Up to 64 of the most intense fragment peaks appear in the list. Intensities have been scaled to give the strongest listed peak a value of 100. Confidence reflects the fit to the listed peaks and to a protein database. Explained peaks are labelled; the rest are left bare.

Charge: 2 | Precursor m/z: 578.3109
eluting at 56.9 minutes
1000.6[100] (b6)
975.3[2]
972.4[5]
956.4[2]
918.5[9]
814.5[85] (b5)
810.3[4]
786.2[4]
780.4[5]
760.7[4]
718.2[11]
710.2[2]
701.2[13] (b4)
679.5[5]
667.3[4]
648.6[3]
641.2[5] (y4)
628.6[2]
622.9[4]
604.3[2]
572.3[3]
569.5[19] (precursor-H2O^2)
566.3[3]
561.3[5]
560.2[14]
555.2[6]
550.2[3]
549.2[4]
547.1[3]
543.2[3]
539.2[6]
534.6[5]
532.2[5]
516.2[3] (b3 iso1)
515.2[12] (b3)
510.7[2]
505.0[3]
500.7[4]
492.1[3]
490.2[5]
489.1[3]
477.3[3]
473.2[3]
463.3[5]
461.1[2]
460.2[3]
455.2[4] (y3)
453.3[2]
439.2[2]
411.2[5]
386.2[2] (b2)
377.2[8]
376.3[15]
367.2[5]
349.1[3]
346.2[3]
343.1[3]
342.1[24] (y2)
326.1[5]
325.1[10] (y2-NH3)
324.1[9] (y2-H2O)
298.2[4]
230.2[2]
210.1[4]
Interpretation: [TMT6plex]-GVEWLWH
ID confidence: 0.98
Alternative assignments: none
Modifications: a TMT 6/10/11-plex tag on the N-terminus | Calculated monoisotopic mass: 1154.6076 Da | Precursor mass error: -0.3 ppm | Share of listed intensity explained: 56% | Bond coverage: 5 of 6 | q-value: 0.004 | Protein: Plakophilin-2 (PKP2, Q99959) | Residues: 673-679 | Protein's organism: Homo sapiens | Measured neutral mass: 1154.607 Da | Order taken from the database: G1-V2

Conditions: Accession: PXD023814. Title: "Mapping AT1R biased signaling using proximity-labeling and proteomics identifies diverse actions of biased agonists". Biological source: Homo sapiens. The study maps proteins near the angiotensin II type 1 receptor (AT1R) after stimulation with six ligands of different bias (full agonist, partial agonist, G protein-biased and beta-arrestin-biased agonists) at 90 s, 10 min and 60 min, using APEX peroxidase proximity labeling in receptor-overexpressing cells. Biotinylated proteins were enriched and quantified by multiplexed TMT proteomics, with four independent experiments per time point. Conditions of this sample: material: cells (streptavidin-enriched proximity-labeled proteins); genotype: doxycycline-inducible AT1R-APEX overexpression; extract: biotin-streptavidin enrichment; method: TMT multiplexed labeling, Orbitrap. The sample was digested using trypsin. Which fragmentation method? CID. Fragments were measured at unit resolution, so match them within 0.5 m/z.